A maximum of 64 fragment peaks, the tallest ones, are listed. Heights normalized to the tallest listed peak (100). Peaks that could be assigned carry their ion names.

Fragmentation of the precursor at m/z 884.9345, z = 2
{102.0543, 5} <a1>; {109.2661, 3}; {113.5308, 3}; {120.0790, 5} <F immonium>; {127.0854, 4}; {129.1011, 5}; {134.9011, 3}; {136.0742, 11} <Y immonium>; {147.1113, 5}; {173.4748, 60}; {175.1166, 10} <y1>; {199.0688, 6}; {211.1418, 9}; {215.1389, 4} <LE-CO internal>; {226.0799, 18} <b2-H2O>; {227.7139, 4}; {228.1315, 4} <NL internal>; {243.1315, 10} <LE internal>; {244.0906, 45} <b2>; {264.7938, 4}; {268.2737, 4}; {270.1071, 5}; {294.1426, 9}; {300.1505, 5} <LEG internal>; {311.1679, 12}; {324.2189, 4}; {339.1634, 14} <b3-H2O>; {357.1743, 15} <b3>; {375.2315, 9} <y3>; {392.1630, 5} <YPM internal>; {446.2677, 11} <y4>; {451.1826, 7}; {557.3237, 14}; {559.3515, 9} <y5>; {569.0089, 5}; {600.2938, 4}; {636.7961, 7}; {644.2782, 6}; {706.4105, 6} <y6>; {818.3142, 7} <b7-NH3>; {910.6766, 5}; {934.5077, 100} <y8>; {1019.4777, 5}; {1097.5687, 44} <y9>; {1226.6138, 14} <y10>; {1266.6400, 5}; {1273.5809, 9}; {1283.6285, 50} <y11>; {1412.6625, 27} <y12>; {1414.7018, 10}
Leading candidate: ENLEGEYPMFLATVR
Match confidence: 0.99
PTMs: none | Molecular formula: C79H121N19O25S | Calculated mass: 1767.8502 Da | Share of listed intensity explained: 66% | Bonds covered: 11 of 14 | Order not fixed by the main ion series: E1-N2, P8-M9, T13-V14

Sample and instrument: Material from Labeo rohita was analysed. Conditions of this sample: material: intestine tissue; treatment: vehicle (PBS injection); time: 48 hours post infection. Digest: trypsin. Instrument: Orbitrap Fusion, HCD.